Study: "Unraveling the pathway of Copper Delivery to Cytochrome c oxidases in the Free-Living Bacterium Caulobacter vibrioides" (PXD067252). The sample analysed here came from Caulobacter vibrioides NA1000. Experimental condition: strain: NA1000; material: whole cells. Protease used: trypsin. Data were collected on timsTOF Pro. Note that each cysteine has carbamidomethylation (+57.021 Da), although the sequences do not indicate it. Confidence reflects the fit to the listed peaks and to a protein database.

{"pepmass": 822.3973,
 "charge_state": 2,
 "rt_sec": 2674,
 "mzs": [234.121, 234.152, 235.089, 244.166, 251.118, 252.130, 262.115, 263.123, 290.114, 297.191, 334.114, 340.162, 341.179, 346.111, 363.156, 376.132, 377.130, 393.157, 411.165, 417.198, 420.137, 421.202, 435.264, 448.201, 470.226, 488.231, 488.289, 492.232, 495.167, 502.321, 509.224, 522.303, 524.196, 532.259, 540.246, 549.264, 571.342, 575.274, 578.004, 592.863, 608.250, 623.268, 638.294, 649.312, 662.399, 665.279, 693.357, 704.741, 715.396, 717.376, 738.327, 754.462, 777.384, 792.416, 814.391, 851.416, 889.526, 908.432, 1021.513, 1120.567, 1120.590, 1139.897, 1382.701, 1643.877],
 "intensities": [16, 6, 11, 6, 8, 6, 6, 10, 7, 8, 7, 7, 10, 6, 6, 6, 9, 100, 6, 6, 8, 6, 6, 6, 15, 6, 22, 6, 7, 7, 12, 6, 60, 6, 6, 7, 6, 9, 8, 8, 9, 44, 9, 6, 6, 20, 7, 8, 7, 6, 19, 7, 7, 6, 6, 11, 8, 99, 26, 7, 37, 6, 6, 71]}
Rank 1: NFMMVIGLYSEDPK (confidence 0.99)
Elemental formula: C74H114N16O22S2; Matched intensity: 55%; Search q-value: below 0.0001; Protein's organism: Caulobacter vibrioides
Labelled peaks: 393.157 b3 | 908.432 y8 | 524.196 b4 | 623.268 b5 | 1120.590 y10 | 1021.513 y9 | 738.327 y6 | 234.121 a2 | 470.226 y4-H2O | 509.224 FMMV internal | 851.416 y7 | 341.179 y3-H2O | 575.274 y5 | 495.167 YSED internal | 244.166 y2 | 262.115 b2 | 417.198 y7-H2O²⁺ | 488.231 y4 | 376.132 b3-NH3